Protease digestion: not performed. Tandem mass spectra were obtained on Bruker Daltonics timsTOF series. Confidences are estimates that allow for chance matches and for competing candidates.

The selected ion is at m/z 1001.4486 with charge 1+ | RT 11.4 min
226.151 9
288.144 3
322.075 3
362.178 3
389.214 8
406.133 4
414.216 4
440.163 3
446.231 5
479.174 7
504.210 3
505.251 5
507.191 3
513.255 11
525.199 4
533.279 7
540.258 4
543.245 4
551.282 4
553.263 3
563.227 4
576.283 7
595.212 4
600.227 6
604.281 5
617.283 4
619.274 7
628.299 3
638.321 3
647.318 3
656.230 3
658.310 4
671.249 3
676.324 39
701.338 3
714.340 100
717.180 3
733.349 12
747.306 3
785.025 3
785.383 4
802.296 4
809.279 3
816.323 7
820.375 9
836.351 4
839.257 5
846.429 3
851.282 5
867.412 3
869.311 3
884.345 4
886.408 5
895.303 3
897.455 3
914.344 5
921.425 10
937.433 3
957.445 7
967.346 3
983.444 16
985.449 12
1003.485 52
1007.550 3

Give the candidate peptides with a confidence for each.
DTAPKYGSY (99%)

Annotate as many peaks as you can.
226.151 [int(PK)]; 389.214 [int(PKY)]; 446.231 [int(PKYG)]; 513.255 [b5]; 617.283 [y5]; 658.310 [b6-H2O]; 676.324 [b6]; 714.340 [y6]; 733.349 [b7]; 785.383 [y7]; 820.375 [b8]; 886.408 [y8]; 983.444 [precursor-H2O]

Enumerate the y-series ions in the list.
y5, y6, y7 and y8.

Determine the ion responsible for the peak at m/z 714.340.
m/z 714.340: y6, the last 6 residues (PKYGSY), charge 1+.

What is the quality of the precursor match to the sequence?
The mass error is -8.8 ppm, as the calculated m/z is 1001.4575.